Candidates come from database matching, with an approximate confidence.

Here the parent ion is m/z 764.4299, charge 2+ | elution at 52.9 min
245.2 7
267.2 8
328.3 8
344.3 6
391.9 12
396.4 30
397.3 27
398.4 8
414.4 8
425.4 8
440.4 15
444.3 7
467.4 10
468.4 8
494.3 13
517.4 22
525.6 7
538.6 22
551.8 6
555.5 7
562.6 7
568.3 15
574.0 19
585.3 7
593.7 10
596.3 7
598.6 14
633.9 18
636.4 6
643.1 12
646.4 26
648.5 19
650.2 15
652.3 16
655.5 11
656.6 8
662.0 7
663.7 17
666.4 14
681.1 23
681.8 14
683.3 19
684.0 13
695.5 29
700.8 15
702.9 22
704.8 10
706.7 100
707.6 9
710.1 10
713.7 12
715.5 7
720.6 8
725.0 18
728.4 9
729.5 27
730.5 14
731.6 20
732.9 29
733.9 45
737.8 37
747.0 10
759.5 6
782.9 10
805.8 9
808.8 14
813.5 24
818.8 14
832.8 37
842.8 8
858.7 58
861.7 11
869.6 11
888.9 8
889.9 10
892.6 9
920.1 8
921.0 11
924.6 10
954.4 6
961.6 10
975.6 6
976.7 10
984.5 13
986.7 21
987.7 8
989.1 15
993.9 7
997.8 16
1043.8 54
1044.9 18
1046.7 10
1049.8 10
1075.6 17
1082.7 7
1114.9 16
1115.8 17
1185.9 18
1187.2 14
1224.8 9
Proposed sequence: QTIAAGKVLEVNER (secure, 99%)
Modified residues: none
Monoisotopic mass: 1526.8417 Da
Mass error: +2.3 ppm
Explained intensity: 21%
Bonds covered: 10 of 13
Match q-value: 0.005
Precursor neutral mass: 1526.845 Da
Peptide ends: one end was not made by the enzyme
Explained peaks: y7 (858.7) | y9 (1043.8) | b4-H2O (396.4) | y5 (646.4) | y4 (517.4) | y8 (986.7) | y11 (1185.9) | y9 isotope (1044.9) | y10 (1114.9) | y12++ (650.2) | b5-H2O (467.4) | y11++ (593.7) | b12 (1224.8) | b4 (414.4) | y8 isotope (987.7) | y6 (759.5)

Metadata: organism=Haloferax volcanii. The study maps the protein-protein interaction network of archaeal translation initiation factors and RNA polymerase subunits in Haloferax volcanii. N-terminally His6-tagged baits were overproduced in deletion or wild-type strains, affinity isolated under high salt, and co-isolated proteins identified by LC-MS/MS, with DHFR-overproducing and empty-vector strains as negative controls, in three biological replicates. Conditions of this sample: material: cytoplasmic extract, nickel affinity eluate; extract: His6-tag co-affinity isolation, tryptic digest. The peptides result from digestion with trypsin. Run on LTQ Orbitrap Velos, fragmented with CID. Fragment tolerance: 0.5 m/z.